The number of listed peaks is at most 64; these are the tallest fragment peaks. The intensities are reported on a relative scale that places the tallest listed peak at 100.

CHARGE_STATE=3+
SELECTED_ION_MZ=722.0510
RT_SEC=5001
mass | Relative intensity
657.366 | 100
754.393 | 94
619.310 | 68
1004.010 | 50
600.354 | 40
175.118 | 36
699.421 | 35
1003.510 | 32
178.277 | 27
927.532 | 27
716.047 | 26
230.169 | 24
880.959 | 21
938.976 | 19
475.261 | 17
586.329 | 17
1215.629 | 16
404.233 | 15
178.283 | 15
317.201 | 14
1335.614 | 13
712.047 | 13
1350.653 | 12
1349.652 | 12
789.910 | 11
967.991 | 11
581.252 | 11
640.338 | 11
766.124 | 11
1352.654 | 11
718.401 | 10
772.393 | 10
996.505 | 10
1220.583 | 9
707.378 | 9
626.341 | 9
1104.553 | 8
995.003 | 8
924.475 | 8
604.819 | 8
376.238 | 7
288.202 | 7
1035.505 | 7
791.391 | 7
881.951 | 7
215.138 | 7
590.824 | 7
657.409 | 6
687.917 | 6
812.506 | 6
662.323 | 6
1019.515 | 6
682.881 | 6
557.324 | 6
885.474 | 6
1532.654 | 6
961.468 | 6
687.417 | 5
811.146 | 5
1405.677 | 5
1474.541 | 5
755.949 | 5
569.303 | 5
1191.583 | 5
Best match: [TMT6plex]-SSPVVIDASTAIDAPSNLR + a sodium ion in place of a proton (+21.982 Da) (site open) (fairly confident, 90%)
Annotation: 175.118 [y1] | 230.169 [tag ion] | 288.202 [y2] | 317.201 [b1] | 376.238 [a2] | 404.233 [b2] | 569.303 [y5-NH3] | 586.329 [y5] | 600.354 [b4] | 640.338 [y6-NH3] | 657.366 [y6] | 699.421 [b5] | 716.047 [precursor-H2O+++] | 772.393 [y7] | 812.506 [b6] | 880.959 [y17++] | 885.474 [y8] | 924.475 [y18++] | 1215.629 [y12] | 1335.614 [y13-NH3]

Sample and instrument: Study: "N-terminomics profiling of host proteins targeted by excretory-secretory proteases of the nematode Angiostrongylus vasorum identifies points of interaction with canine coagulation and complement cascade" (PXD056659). Species listed for the study: Canis lupus familiaris and Angiostrongylus vasorum. Experimental condition: material: serum; health: healthy; tmt channels: Angiostrongylus vasorum ESP-treated and PBS control, 5 dogs each; extract: post-polymer N-terminal peptides (TAILS). The peptides result from digestion with trypsin. Instrument: Orbitrap Fusion Lumos (fragmentation by HCD).